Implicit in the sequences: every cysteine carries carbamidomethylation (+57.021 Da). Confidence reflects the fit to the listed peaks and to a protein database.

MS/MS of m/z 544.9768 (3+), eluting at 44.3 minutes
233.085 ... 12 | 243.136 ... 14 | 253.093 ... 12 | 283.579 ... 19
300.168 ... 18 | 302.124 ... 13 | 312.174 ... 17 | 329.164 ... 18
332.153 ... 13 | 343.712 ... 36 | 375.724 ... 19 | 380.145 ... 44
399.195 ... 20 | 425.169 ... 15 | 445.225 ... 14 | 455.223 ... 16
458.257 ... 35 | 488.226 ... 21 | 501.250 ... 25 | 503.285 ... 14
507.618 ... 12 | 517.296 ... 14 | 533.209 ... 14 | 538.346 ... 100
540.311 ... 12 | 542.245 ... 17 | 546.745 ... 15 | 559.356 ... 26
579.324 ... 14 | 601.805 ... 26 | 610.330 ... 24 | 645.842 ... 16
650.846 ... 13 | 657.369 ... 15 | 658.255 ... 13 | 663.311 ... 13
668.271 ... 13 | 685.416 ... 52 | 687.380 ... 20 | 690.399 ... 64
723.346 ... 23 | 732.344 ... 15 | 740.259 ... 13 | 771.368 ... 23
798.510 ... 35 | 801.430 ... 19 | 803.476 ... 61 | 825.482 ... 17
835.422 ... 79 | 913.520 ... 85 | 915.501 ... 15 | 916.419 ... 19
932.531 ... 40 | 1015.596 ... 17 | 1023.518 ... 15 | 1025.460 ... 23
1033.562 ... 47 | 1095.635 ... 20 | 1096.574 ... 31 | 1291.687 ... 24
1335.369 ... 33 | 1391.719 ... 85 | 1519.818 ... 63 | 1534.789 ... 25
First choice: LKTDYVDLFLLHR, high
Calculated mass: 1631.9035 Da; Bond coverage: 9 of 12; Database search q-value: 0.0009; Organism: Flavobacterium johnsoniae; Residues whose order the peaks leave open: Y5-V6, H12-R13
What each peak is:
312.174: y2
380.145: int. TDY
458.257: b4
538.346: y4
579.324: y9-H2O^2+
645.842: y10^2+
685.416: y5
798.510: y6
835.422: b7
913.520: y7
1391.719: y11
1519.818: y12

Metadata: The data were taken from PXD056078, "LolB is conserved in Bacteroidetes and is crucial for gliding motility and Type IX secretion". The biological source of the sample is Flavobacterium johnsoniae. Proteins were digested with trypsin. Recorded on timsTOF Pro.